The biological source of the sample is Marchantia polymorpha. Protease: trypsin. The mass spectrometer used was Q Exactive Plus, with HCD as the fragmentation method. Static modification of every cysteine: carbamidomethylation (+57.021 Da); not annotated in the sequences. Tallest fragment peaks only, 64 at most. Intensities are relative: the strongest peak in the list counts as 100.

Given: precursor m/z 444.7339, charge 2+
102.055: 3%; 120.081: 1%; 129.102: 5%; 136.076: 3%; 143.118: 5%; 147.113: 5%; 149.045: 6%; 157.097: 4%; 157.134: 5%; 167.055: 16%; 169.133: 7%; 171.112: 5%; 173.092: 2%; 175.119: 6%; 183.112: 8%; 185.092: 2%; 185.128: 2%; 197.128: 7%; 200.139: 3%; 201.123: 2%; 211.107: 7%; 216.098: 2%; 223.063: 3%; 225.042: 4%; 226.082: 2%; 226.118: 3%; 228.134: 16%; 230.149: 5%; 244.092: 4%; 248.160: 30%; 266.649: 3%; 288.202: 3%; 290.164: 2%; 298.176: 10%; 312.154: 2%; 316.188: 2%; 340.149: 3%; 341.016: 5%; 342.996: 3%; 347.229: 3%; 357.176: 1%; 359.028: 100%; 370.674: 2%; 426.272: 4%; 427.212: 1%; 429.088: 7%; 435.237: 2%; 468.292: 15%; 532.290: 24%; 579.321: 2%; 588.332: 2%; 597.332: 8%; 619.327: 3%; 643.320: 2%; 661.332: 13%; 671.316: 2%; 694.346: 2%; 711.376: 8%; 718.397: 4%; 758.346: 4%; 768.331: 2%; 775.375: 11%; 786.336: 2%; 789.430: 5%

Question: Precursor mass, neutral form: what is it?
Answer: (m/z − 1.00728) × 2 = 887.453 Da.

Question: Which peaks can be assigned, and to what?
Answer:
* 175.119 = y1 +R
* 288.202 = y2 +I
* 435.237 = y3 +M[Oxidation]
* 532.290 = y4 +P
* 266.649 = y4²⁺
* 661.332 = y5 +E
* 775.375 = y6 +N
* 228.134 = b2 +LN
* 357.176 = b3 +E
* 468.292 = y4-CH4SO
* 597.332 = y5-CH4SO
* 643.320 = y5-H2O
* 711.376 = y6-CH4SO
* 758.346 = y6-NH3
* 211.107 = b2-NH3
* 340.149 = b3-NH3
* 200.139 = a2
* 102.055 = E immonium

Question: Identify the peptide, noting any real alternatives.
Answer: LNEPM[Oxidation]IR
ID confidence: firm
Runners-up: none in contention

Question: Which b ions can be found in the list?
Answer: b2 and b3.

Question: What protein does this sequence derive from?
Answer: NADH dehydrogenase [ubiquinone] iron-sulfur protein 1, mitochondrial (AXG93_2423s1290, A0A176VNQ2), residues 388 to 394.

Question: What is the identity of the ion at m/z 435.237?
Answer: Peak at m/z 435.237, assigned y3: the last 3 residues (MIR), charge 1+.